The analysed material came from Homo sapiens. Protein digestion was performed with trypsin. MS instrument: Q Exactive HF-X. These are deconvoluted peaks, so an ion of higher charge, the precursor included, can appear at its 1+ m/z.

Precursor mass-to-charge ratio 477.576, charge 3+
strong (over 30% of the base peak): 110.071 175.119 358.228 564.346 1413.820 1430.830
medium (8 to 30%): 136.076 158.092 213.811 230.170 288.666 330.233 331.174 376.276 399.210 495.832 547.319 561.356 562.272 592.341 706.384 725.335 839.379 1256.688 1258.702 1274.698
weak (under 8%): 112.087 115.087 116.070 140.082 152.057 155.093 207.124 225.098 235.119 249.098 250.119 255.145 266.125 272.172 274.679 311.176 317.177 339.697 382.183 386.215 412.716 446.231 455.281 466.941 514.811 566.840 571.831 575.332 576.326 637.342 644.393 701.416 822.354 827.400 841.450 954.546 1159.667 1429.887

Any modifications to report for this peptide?
Yes. Present: a TMT 6/10/11-plex tag on the N-terminus.

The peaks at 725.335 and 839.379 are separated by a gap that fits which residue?
Taking the difference yields 114.044, in agreement with asparagine (N), residue mass 114.043.

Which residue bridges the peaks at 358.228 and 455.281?
For a gap of 97.053, the match is proline (P), with residue mass 97.053.

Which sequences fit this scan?
(+229.16)-QPHNYYSHR
Certainty: firm

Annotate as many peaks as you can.
175.119,y(1)
399.210,y(3)
562.272,y(4)
725.335,y(5)
839.379,y(6)
358.228,b(1)
455.281,b(2)
592.341,b(3)
706.384,b(4)
158.092,y(1)-NH3
382.183,y(3)-NH3
822.354,y(6)-NH3
330.233,a(1)
564.346,a(3)
207.124,int. PH-CO
225.098,int. SH
235.119,int. PH
110.071,immonium H
112.087,immonium R-NH3
136.076,immonium Y
230.170,intact tag

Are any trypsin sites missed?
Zero.

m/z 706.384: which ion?
The peak at m/z 706.384 is assigned to b(4), which represents the first 4 residues (QPHN), charge 1+.

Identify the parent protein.
Laminin subunit beta-3 (LAMB3, Q13751), residues 73 to 81.